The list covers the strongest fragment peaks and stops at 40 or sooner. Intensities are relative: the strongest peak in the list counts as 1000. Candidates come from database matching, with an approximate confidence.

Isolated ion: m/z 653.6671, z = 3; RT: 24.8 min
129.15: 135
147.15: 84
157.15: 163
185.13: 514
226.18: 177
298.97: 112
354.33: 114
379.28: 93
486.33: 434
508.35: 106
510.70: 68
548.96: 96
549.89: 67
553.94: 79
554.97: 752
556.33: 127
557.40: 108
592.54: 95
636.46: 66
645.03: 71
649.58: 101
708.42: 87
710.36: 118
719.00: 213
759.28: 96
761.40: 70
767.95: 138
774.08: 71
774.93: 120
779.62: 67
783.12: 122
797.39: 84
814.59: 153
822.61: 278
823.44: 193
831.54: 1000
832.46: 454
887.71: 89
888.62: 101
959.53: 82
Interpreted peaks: 147.15 y1 +K | 708.42 y5 | 959.53 y7 +HN | 553.94 y8++ +F | 719.00 y11++ +QSD | 783.12 y12++ +Q | 831.54 y13++ +P | 554.97 y13+++ | 592.54 y14+++ +I | 185.13 b2 +LA | 761.40 b13++ | 129.15 y1-H2O | 774.08 y12-H2O++ | 157.15 a2 | 822.61 y6 or y13-H2O++
Top candidate: LAIPQQSDFHNNRYQK [secure]
PTMs: none | Error: +1.8 ppm | Cleavages seen: 9 of 15 | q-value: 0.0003 | Protein match: Macrophage colony-stimulating factor 1 receptor (CSF1R, P07333) | Measured neutral mass: 1957.979 Da | Order taken from the database: L1-A2, Q6-D8, H10-N11, N12-R13, Y14-Q15

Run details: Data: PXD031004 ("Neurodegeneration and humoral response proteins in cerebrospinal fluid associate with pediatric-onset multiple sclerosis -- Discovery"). Material from Homo sapiens was analysed. The sample: material: cerebrospinal fluid; time: first demyelinating attack. The proteins underwent trypsin digestion. Note that the instrument was Orbitrap Fusion. Fragment tolerance: 0.5 m/z.